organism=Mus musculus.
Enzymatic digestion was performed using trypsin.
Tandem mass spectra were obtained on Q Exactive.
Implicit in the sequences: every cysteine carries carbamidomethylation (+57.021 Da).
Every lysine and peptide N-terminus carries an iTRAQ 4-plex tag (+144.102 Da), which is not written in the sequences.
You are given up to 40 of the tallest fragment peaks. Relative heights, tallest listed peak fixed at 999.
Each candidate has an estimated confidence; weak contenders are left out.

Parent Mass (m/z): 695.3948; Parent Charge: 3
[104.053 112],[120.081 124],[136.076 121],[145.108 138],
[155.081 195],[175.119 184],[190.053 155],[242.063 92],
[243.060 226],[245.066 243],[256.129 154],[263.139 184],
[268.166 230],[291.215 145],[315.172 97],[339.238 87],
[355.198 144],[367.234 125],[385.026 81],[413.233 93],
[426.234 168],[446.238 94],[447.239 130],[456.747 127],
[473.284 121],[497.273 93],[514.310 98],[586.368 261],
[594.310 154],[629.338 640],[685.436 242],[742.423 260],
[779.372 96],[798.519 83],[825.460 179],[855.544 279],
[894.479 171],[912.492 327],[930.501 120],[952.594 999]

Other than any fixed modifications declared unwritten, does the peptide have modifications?
No, none.

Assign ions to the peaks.
y1+ +R at 175.119 | y4+ +QAV at 473.284 | y5+ +I at 586.368 | y6+ +V at 685.436 | y7+ +L at 798.519 | y8+ +G at 855.544 | y9+ +P at 952.594 | b3+ +LQQ at 514.310 | b4+ +D at 629.338 | b5+ +L at 742.423 | b7+ +TS at 930.501 | b6-H2O+ at 825.460 | b7-H2O+ at 912.492 | int. PG at 155.081 | int. PGL at 268.166 | int. PGLV at 367.234 | M immonium at 104.053 | tag ion at 145.108

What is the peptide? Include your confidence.
LQQDLTSMAPGLVIQAVR
ID confidence: secure, 99%